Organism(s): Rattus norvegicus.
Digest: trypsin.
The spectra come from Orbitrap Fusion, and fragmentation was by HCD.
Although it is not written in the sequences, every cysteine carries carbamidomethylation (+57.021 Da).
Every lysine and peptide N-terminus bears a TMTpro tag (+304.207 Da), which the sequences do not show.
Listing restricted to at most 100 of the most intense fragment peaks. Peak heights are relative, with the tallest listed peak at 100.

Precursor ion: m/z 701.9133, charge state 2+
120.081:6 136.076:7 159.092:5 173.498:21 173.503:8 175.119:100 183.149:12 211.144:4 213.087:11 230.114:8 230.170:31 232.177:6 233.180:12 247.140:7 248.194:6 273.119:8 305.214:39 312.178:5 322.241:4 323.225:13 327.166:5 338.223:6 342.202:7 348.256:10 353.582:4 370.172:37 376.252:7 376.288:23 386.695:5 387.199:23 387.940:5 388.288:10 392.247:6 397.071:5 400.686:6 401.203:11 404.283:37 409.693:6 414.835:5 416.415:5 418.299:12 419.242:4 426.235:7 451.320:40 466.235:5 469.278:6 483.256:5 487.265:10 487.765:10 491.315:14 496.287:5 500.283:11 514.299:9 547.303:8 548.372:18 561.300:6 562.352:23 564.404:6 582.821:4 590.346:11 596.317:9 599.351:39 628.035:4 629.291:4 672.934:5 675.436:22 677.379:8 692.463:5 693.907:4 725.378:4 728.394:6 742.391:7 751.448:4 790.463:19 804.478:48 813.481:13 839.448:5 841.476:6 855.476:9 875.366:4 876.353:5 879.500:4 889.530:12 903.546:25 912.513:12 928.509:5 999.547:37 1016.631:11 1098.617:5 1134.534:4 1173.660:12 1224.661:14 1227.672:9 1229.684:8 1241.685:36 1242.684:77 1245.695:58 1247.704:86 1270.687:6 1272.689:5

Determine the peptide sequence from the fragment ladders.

The 2+ precursor at m/z 701.9133 corresponds to a neutral mass of 1401.812 Da.

The y series is read from the C-terminus and starts from water plus a proton (19.018):
y1 175.119: +156.101 = R
y3 387.199: +212.080 = perhaps D + P (order unknown)
y4 500.283: +113.084 = L/I
y5 599.351: +99.068 = V
y6 728.394: +129.043 = E
y7 841.476: +113.082 = L/I
y8 912.513: +71.037 = A
y9 999.547: +87.034 = S
Intact peptide (MH+) less the final y ion: 403.27 = V with the terminal +304.21

b ladder, starting at 1.007 for a proton, read from the N-terminus:
b1 404.283: +403.276 = V with the terminal +304.21
b2 491.315: +87.032 = S
b3 562.352: +71.037 = A
b4 675.436: +113.084 = L/I
b5 804.478: +129.042 = E
b6 903.546: +99.068 = V
b7 1016.631: +113.085 = L/I
Delta mass, final b ion to full peptide (MH+ minus water): 368.18 = a gap (residues unknown)

What the steps support is VSALEVL[gap 212.080]R; they leave the rest open. Each L may be isoleucine.

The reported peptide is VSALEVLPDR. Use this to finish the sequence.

212.080: PD, 212.080 by calculation
Whole peptide: calculated 1401.815 Da, measured 1401.812.

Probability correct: 99%
Peak assignments: y1 at 175.119; y2-NH3 at 273.119; tag ion at 305.214; int. LEV at 342.202; y3-NH3 at 370.172; a1 at 376.288; y3 at 387.199; int. SALE at 401.203; b1 at 404.283; y4-NH3 at 483.256; b2 at 491.315; y4 at 500.283; b3 at 562.352; y5 at 599.351; b4 at 675.436; y6 at 728.394; b5 at 804.478; y7 at 841.476; b6 at 903.546; y8 at 912.513; y9 at 999.547; b7 at 1016.631